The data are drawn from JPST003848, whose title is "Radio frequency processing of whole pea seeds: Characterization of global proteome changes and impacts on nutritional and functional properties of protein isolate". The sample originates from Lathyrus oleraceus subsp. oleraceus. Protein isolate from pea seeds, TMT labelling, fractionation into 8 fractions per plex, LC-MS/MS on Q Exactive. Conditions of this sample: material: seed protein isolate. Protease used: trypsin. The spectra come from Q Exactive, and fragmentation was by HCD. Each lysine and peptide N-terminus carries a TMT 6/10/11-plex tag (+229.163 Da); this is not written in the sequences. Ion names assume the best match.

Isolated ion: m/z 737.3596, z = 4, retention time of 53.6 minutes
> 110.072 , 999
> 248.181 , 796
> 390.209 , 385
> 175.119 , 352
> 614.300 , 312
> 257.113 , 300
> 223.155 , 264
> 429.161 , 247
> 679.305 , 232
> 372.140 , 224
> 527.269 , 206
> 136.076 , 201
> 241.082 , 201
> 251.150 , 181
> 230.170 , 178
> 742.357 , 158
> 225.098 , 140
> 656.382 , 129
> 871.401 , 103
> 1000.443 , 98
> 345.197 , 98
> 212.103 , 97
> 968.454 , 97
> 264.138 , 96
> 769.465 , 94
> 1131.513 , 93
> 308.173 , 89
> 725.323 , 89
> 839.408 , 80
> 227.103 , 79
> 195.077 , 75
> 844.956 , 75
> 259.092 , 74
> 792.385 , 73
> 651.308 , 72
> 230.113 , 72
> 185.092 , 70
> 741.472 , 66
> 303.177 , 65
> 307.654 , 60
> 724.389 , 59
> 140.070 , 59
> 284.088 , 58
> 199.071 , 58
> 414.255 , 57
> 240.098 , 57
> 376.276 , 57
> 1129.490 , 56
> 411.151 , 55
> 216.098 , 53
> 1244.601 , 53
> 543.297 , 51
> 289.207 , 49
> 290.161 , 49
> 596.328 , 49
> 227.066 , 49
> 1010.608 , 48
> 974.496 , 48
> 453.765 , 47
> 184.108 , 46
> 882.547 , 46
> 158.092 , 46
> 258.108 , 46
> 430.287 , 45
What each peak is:
- 175.119: y1
- 303.177: y2
- 390.209: y3
- 527.269: y4
- 264.138: y4²⁺
- 614.300: y5
- 307.654: y5²⁺
- 742.357: y6
- 871.401: y7
- 1000.443: y8
- 1129.490: y9
- 724.389: b11²⁺
- 844.956: b13²⁺
- 158.092: y1-NH3
- 430.287: a2
- 308.173: int(GLH)
- 110.072: imm(H)
- 230.170: whole tag
Peptide: VEDGLHIIS[+27.9949]PELQEEEEQSHSQR
Probability correct: 75%
Competing matches: nothing close
Observed mass: 2945.409 Da